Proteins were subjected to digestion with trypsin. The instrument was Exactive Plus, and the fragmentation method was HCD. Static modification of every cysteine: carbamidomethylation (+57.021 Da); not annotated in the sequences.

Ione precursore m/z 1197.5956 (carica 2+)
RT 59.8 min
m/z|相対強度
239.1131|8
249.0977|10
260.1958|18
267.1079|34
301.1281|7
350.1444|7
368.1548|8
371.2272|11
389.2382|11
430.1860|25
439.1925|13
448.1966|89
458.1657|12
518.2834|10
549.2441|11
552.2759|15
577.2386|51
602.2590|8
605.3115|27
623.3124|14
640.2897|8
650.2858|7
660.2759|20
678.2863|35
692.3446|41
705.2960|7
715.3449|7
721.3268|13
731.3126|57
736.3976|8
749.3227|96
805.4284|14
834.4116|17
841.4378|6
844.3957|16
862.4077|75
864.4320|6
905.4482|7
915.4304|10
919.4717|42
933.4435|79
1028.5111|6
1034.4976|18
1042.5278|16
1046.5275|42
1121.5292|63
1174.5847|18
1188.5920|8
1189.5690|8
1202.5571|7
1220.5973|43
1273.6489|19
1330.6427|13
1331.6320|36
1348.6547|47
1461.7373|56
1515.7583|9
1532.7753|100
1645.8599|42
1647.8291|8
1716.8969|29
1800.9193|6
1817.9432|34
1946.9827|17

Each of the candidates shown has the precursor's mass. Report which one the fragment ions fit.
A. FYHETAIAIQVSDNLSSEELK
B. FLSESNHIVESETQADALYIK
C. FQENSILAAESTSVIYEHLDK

Candidate A, FYHETAIAIQVSDNLSSEELK. How many b and y ions match? 27 for A, 2 for B and 0 for C.

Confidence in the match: secure
Explained peaks: HE-CO internal = 239.1131, HE-H2O internal = 249.0977, y2+ = 260.1958, HE internal = 267.1079, YH internal = 301.1281, HET-H2O internal = 350.1444, HET internal = 368.1548, y3-H2O+ = 371.2272, y3+ = 389.2382, b3-H2O+ = 430.1860, HETA internal = 439.1925, b3+ = 448.1966, y4+ = 518.2834, a4+ = 549.2441, b4+ = 577.2386, y5+ = 605.3115, b5-H2O+ = 660.2759, b5+ = 678.2863, y6+ = 692.3446, a6+ = 721.3268, b6-H2O+ = 731.3126, b6+ = 749.3227, y7+ = 805.4284, a7+ = 834.4116, b7-H2O+ = 844.3957, b7+ = 862.4077, a8+ = 905.4482, b8-H2O+ = 915.4304, y8+ = 919.4717, b8+ = 933.4435, b9-H2O+ = 1028.5111, y9+ = 1034.4976, y19++ = 1042.5278, b9+ = 1046.5275, y10+ = 1121.5292, b10+ = 1174.5847, parent-H2O++ = 1188.5920, y11+ = 1220.5973, b11+ = 1273.6489, y12-H2O+ = 1330.6427, y12-NH3+ = 1331.6320, y12+ = 1348.6547, y13+ = 1461.7373, y14-NH3+ = 1515.7583, y14+ = 1532.7753, y15+ = 1645.8599, y16+ = 1716.8969, y17-NH3+ = 1800.9193, y17+ = 1817.9432, y18+ = 1946.9827